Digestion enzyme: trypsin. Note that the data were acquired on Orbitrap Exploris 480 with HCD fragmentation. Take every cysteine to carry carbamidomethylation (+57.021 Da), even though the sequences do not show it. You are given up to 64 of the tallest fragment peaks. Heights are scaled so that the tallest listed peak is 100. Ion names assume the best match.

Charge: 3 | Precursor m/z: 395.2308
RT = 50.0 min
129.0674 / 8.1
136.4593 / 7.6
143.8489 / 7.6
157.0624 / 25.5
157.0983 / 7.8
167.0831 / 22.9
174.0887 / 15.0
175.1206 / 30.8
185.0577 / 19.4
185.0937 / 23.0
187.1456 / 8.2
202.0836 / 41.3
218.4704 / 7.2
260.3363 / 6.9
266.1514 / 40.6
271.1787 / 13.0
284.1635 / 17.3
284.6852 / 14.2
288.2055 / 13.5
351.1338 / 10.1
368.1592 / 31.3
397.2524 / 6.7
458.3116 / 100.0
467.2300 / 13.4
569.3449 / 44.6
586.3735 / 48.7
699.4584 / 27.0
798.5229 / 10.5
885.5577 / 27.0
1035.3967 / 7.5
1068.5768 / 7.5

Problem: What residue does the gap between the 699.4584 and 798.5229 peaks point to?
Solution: Spacing 99.0645 -> valine (V), residue mass 99.0684.

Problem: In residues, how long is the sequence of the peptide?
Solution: 11 residues in total.

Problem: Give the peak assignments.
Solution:
175.1206  y1 +R
288.2055  y2 +L
458.3116  y4 +GL
586.3735  y5 +Q
699.4584  y6 +L
798.5229  y7 +V
885.5577  y8 +S
202.0836  b2 +SN
271.1787  y2-NH3
569.3449  y5-NH3
185.0577  b2-NH3
368.1592  b4-H2O
467.2300  b5-H2O
174.0887  a2
157.0983  int. PS-CO
167.0831  int. PS-H2O
185.0937  int. PS
266.1514  int. PSV-H2O
284.1635  int. PSV

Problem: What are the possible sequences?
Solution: SNPSVLQGLLR
Confidence: 0.99

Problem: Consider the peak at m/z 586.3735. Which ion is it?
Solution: The signal at m/z 586.3735 corresponds to y5, namely the last 5 residues (QGLLR), charge 1+.

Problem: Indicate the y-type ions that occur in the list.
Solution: y1, y2, y4, y5, y6, y7 and y8.

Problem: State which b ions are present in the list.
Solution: b2.